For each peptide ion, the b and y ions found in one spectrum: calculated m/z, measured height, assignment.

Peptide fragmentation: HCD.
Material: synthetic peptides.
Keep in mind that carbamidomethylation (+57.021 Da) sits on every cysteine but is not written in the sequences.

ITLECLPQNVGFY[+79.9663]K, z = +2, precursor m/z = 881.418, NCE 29
MZ 147.113 INT 2 y_1
MZ 215.139 INT 14 b_2
MZ 328.223 INT 3 b_3
MZ 390.142 INT 9 y_2
MZ 457.266 INT 7 b_4
MZ 516.731 INT 3 y_8 2+
MZ 537.211 INT 4 y_3
MZ 594.232 INT 25 y_4
MZ 617.296 INT 10 b_5
MZ 653.289 INT 1 y_10 2+
MZ 693.301 INT 7 y_5
MZ 730.380 INT 5 b_6
MZ 774.352 INT 1 y_12 2+
MZ 807.344 INT 8 y_6
MZ 1032.455 INT 100 y_8
MZ 1145.539 INT 16 y_9
MZ 1168.603 INT 2 b_10
MZ 1305.570 INT 8 y_10
MZ 1434.612 INT 4 y_11
MZ 1547.696 INT 3 y_12

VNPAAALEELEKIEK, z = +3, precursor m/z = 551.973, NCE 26
MZ 147.113 INT 2 y_1
MZ 214.119 INT 23 b_2
MZ 276.155 INT 2 y_2
MZ 311.171 INT 3 b_3
MZ 517.334 INT 2 y_4
MZ 565.819 INT 2 y_9 2+
MZ 601.337 INT 3 y_10 2+
MZ 636.856 INT 9 y_11 2+
MZ 637.367 INT 5 b_7
MZ 646.377 INT 1 y_5
MZ 672.374 INT 7 y_12 2+
MZ 720.901 INT 100 y_13 2+
MZ 759.461 INT 1 y_6
MZ 777.922 INT 5 y_14 2+
MZ 888.504 INT 2 y_7
MZ 1017.546 INT 2 y_8
MZ 1130.630 INT 1 y_9

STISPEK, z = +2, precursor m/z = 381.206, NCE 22
MZ 147.113 INT 5 y_1
MZ 189.087 INT 42 b_2
MZ 276.155 INT 2 y_2
MZ 287.166 INT 7 y_5 2+
MZ 337.690 INT 8 y_6 2+
MZ 373.208 INT 22 y_3
MZ 389.203 INT 2 b_4
MZ 460.240 INT 50 y_4
MZ 573.324 INT 100 y_5
MZ 674.372 INT 6 y_6